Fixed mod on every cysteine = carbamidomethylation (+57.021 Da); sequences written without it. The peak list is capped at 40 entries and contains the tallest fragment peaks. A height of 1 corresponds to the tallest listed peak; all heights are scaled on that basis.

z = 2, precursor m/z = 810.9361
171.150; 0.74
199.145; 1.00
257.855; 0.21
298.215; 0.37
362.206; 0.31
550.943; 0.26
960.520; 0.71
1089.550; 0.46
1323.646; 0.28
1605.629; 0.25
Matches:
1. VVVAYEPVW[Dioxidation]AIGTGK	35%
Peak identities: 171.150 = a2, 199.145 = b2, 298.215 = b3, 362.206 = y4, 960.520 = y9, 1089.550 = y10, 1323.646 = y12

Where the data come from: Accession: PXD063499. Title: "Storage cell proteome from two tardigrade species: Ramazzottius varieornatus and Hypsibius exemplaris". Species listed for the study: Ramazzottius varieornatus and Hypsibius exemplaris. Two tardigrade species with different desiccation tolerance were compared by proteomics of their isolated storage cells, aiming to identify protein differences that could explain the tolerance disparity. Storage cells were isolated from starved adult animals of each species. Sample conditions: material: storage cells; treatment: starved 48 h. Enzyme: trypsin. The instrument in this experiment was Orbitrap Exploris 480; ions were fragmented by HCD.